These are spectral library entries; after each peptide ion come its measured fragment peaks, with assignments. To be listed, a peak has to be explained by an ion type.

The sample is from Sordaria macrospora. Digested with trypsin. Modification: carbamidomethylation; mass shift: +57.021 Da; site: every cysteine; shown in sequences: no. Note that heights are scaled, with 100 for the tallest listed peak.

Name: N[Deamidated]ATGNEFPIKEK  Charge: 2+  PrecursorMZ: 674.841
pk 120.081 7 (imm(F))
pk 129.102 38 (y1-H2O)
pk 130.086 12 (y1-NH3)
pk 147.113 20 (y1)
pk 159.076 39 (a2)
pk 172.071 6 (internal GN)
pk 183.148 5 (internal PI-CO)
pk 187.071 36 (b2)
pk 211.144 7 (internal PI)
pk 244.092 8 (internal NE)
pk 258.144 20 (y2-H2O)
pk 260.124 3 (a3)
pk 270.109 4 (b3-H2O)
pk 273.119 8 (internal TGN)
pk 276.155 20 (y2)
pk 288.117 15 (b3)
pk 327.129 9 (b4-H2O)
pk 339.238 22 (internal PIK)
pk 386.238 8 (y3-H2O)
pk 402.160 13 (internal TGNE)
pk 404.249 36 (y3)
pk 442.155 10 (b5-NH3)
pk 468.280 9 (internal PIKE)
pk 502.774 6 (y8^2)
pk 517.334 7 (y4)
pk 531.286 15 (y9^2)
pk 570.217 3 (b6-H2O)
pk 581.808 45 (y10^2)
pk 588.227 7 (b6)
pk 596.377 10 (y5-H2O)
pk 614.386 100 (y5)
pk 617.326 15 (y11^2)
pk 665.837 15 (precursor-H2O^2)
pk 666.325 13 (precursor-NH3^2)
pk 718.265 6 (b7-NH3)
pk 735.294 3 (b7)
pk 743.442 7 (y6-H2O)
pk 761.453 54 (y6)
pk 872.483 9 (y7-H2O)
pk 890.498 28 (y7)
pk 987.507 4 (y8-NH3)
pk 1004.538 25 (y8)
pk 1043.543 4 (y9-H2O)
pk 1044.526 8 (y9-NH3)
pk 1061.560 55 (y9)
pk 1162.611 20 (y10)
pk 1215.628 7 (y11-H2O)
Confidence: 0.99

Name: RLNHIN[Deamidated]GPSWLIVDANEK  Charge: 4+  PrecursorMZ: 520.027
pk 147.113 5 (y1)
pk 159.092 57 (imm(W))
pk 185.165 12 (internal IV-CO)
pk 213.160 4 (internal IV)
pk 215.103 4 (internal VD)
pk 244.093 4 (internal NE)
pk 258.145 7 (y2-H2O)
pk 261.151 3 (b4^2)
pk 276.155 9 (y2)
pk 301.114 4 (internal DAN)
pk 328.187 3 (internal IVD)
pk 373.170 11 (y3-NH3)
pk 384.235 4 (b3)
pk 390.200 13 (y3)
pk 400.185 2 (internal VDAN)
pk 430.155 5 (internal DANE)
pk 444.210 2 (y4-NH3)
pk 461.236 37 (y4)
pk 559.235 4 (y5-NH3)
pk 576.263 64 (y5)
pk 580.293 5 (b10-NH3^2)
pk 606.380 5 (a5)
pk 634.378 23 (b5)
pk 675.331 94 (y6)
pk 749.407 51 (b6)
pk 788.417 50 (y7)
pk 806.423 42 (b7)
pk 901.502 3 (y8)
pk 903.481 24 (b8)
pk 962.514 13 (a9)
pk 972.493 100 (b9-H2O)
pk 990.511 81 (b9)
pk 1158.582 39 (b10-H2O)
pk 1176.581 47 (b10)
pk 1271.664 17 (y11)
pk 1289.679 14 (b11)
Confidence: 0.99